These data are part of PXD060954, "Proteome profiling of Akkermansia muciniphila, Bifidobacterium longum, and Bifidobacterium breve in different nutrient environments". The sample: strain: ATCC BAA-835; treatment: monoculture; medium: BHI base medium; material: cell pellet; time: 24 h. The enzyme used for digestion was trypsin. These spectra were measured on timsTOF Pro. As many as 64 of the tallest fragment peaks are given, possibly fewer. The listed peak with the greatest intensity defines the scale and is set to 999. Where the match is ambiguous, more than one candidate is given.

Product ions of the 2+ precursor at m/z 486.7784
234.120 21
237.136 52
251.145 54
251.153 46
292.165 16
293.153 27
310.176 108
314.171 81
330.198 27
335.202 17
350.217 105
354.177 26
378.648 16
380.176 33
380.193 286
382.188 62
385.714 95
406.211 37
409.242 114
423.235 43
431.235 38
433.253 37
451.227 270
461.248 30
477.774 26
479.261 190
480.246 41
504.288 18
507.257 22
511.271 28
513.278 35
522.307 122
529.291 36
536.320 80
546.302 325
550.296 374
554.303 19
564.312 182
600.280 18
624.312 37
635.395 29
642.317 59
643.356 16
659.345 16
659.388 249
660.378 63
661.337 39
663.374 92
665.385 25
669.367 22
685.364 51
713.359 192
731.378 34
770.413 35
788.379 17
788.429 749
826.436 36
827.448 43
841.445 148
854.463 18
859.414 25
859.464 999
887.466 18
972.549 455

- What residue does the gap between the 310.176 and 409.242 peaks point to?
  Between the peaks lies a gap of 99.066, matching valine (V), for which the residue mass is 99.068.

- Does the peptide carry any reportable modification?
  No modification to report.

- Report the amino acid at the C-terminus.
  K, that is, lysine.

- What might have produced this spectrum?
  LAELHVYK
Chance of being right: 0.99

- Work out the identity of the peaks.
  237.136: internal-HV; 292.165: y2-H2O; 293.153: y2-NH3; 310.176: y2; 314.171: b3; 330.198: y5²⁺; 350.217: internal-LHV; 380.193: internal-ELH; 385.714: y6-H2O²⁺; 409.242: y3; 451.227: internal-AELH; 477.774: precursor-H2O²⁺; 479.261: internal-ELHV; 513.278: internal-LHVY; 536.320: a5; 546.302: y4; 564.312: b5; 659.388: y5; 663.374: b6; 770.413: y6-H2O; 788.429: y6; 826.436: b7; 841.445: y7-H2O; 859.464: y7; 972.549: precursor